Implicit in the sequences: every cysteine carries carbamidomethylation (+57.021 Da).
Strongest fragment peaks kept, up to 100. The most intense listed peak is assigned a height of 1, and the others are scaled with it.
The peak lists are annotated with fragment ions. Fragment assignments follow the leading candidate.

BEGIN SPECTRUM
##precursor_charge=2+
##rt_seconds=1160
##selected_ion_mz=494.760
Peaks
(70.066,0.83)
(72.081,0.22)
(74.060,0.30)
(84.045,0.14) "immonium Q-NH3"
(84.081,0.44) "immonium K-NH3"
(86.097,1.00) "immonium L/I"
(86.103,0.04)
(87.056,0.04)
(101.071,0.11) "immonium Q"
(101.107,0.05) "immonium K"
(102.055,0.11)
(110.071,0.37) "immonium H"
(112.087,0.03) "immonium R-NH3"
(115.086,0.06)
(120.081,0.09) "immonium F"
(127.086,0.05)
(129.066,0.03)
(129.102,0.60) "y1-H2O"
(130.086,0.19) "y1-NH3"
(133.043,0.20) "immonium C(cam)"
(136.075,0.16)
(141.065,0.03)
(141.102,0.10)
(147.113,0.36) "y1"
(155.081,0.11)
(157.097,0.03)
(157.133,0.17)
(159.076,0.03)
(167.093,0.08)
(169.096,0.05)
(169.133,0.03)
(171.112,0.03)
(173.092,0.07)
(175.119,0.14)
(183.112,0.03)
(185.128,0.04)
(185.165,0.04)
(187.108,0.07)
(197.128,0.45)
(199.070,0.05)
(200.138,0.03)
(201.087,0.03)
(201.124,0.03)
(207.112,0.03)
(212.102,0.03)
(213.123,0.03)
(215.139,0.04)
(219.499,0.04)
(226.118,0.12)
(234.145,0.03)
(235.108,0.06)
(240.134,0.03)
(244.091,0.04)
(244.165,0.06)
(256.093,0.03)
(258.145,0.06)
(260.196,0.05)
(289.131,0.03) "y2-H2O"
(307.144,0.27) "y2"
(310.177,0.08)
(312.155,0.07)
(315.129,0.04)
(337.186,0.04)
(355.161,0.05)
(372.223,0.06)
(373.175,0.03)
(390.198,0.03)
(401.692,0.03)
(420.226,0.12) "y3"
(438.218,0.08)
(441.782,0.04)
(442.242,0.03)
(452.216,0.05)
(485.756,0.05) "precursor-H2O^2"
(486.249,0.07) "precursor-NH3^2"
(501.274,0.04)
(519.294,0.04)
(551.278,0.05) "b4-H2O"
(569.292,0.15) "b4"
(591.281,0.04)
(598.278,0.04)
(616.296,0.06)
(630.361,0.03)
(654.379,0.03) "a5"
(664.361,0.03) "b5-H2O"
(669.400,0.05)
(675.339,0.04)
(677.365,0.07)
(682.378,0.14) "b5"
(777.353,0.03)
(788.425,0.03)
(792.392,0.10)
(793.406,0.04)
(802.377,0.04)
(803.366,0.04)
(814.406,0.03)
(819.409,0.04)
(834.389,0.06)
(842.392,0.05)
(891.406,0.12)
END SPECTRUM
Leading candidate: RQHFLCK
Estimated confidence: 45%
Other possibilities: GVESPVICK (10%); anything else (45%)
Neutral mass: 987.505 Da

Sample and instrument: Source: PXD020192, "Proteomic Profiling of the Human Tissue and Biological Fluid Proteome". The sample originates from Homo sapiens. Sample conditions: material: frontal cortex; clinical group: normal. Digestion of the proteins employed trypsin. Tandem mass spectra were obtained on Q Exactive HF by means of HCD fragmentation.